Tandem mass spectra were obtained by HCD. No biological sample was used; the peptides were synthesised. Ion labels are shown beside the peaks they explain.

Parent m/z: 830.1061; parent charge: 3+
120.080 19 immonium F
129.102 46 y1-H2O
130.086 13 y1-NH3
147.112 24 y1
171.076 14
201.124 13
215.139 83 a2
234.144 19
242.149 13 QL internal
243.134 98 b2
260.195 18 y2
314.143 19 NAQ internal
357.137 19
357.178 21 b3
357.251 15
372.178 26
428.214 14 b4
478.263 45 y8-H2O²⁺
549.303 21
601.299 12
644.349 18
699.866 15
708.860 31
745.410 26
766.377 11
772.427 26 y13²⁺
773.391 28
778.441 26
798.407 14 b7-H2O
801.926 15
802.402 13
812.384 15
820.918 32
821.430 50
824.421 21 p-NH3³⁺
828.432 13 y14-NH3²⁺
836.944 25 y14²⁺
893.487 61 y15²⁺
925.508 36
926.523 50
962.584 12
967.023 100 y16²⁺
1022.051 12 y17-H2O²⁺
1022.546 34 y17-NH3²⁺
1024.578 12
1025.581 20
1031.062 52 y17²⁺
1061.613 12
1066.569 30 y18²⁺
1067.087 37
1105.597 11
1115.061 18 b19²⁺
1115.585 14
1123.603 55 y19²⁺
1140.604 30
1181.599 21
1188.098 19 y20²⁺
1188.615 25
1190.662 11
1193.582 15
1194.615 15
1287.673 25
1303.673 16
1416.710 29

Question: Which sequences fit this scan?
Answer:
  IENAQFLETIEARNQELTQLK (confident, 99%)